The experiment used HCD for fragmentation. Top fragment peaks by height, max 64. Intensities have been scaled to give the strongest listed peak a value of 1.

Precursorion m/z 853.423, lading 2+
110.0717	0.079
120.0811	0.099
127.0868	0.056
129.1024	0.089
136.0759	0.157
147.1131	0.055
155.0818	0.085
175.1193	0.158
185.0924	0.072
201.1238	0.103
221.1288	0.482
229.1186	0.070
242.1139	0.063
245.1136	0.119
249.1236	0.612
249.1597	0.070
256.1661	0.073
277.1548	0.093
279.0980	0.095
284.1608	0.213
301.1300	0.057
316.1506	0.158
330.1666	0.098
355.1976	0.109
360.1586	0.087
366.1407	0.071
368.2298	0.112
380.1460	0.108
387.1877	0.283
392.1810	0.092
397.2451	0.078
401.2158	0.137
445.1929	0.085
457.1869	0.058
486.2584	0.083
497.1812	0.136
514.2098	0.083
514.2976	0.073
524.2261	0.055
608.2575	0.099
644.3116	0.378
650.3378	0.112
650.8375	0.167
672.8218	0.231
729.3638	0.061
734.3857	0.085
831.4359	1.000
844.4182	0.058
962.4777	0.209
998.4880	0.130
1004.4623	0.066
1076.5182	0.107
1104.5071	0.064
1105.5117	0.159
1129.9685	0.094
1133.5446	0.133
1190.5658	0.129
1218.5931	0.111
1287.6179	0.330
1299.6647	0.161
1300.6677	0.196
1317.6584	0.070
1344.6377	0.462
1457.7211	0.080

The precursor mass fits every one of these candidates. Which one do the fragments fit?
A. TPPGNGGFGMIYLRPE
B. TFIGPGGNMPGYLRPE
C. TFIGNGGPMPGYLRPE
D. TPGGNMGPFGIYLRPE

B. Tally of matched b and y ions: 3 for A, 16 for B, 13 for C and 3 for D.

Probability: 0.99
What each peak is: 120.0811 is imm. F, 127.0868 is internal GP-CO, 136.0759 is imm. Y, 155.0818 is internal GP, 221.1288 is a_2, 245.1136 is y_2, 249.1236 is b_2, 249.1597 is internal YL-CO, 277.1548 is internal YL, 401.2158 is y_3, 457.1869 is internal PGGNM, 514.2976 is y_4, 644.3116 is y_12++, 672.8218 is y_13++, 729.3638 is y_14++, 734.3857 is y_6, 831.4359 is y_7, 844.4182 is prec-H2O++, 962.4777 is y_8, 1076.5182 is y_9, 1133.5446 is y_10, 1190.5658 is y_11, 1287.6179 is y_12, 1344.6377 is y_13, 1457.7211 is y_14